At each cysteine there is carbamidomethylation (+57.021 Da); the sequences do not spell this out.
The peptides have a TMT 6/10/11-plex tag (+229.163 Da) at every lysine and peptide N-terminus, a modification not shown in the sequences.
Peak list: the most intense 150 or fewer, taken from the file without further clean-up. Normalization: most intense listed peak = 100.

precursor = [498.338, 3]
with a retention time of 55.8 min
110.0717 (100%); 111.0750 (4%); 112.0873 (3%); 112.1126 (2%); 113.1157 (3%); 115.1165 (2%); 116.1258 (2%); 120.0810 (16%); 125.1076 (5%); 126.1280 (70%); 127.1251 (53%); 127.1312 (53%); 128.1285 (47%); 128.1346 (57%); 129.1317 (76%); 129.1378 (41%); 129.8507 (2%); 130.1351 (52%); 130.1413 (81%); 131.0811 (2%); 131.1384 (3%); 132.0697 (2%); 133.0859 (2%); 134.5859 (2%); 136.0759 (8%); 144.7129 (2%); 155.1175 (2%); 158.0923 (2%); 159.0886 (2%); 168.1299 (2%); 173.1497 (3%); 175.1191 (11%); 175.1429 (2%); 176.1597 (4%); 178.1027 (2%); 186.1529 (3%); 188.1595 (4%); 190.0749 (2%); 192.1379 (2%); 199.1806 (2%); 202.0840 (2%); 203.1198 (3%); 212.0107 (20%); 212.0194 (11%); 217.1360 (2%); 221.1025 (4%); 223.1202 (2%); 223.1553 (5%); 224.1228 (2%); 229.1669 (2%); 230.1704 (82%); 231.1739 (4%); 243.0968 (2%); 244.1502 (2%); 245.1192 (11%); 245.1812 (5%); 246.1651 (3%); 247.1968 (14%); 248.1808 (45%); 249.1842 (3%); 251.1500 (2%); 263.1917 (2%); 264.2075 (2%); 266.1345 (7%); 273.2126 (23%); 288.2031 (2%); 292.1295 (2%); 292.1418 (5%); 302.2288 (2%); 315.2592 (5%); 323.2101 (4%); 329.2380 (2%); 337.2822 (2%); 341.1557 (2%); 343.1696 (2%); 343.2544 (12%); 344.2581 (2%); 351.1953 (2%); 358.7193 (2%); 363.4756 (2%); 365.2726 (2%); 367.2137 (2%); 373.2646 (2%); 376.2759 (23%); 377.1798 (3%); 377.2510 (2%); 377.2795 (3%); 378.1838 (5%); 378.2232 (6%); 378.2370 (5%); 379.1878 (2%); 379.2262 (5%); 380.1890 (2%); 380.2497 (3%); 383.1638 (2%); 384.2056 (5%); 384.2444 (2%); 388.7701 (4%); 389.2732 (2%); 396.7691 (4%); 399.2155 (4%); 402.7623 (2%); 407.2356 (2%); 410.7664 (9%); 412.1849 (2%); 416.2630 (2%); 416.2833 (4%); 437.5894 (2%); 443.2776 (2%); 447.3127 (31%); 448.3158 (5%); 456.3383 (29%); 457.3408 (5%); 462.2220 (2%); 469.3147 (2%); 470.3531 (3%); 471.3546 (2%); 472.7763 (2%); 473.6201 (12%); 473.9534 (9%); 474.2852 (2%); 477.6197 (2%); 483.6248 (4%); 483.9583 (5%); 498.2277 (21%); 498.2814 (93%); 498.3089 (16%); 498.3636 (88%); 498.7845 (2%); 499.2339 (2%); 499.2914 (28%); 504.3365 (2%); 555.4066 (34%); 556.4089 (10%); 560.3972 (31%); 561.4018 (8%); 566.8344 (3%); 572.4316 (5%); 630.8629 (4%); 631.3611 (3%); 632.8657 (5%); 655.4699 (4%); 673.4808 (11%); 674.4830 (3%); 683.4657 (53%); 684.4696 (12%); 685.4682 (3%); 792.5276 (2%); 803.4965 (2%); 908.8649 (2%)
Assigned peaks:
376.2759 → y1 +K
447.3127 → y2 +A
560.3972 → y3 +I
673.4808 → y4 +L
343.2544 → b1 +L
456.3383 → b2 +L
555.4066 → b3 +V
683.4657 → b4 +Q
410.7664 → b5^2+ +H
655.4699 → y4-H2O
803.4965 → b5-NH3
315.2592 → a1
223.1553 → HL-CO internal
251.1500 → HL internal
110.0717 → imm H
230.1704 → whole tag
126.1280 → tag reporter
127.1251 → tag reporter
127.1312 → tag reporter
128.1285 → tag reporter
128.1346 → tag reporter
129.1317 → tag reporter
129.1378 → tag reporter
130.1351 → tag reporter
130.1413 → tag reporter
131.1384 → tag reporter
111.0750 → imm H M+1
231.1739 → whole tag M+1
344.2581 → b1 M+1
377.2795 → y1 M+1
448.3158 → y2 M+1
457.3408 → b2 M+1
556.4089 → b3 M+1
561.4018 → y3 M+1
674.4830 → y4 M+1
684.4696 → b4 M+1
685.4682 → b4 M+2
Possible peptides:
1. LLVQHLIAK (secure, 99%)
Modifications: only the fixed ones
Bond coverage: 8 of 8
Protein match: Glutamyl-tRNA reductase (hemA, Q31QY3)
Location: 204-212
Order not shown by the fragments: none

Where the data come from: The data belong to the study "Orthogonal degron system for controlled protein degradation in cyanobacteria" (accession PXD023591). This one is from Synechococcus elongatus PCC 7942 = FACHB-805. The sample: strain: PCC 7942; method: TMT labelling, nanoLC-MS/MS Q Exactive HF-X, HCD DDA; mixed conditions: uninduced, 2 h induced, 4 h induced degron system (3 replicates each). The protein sample was treated with trypsin for digestion.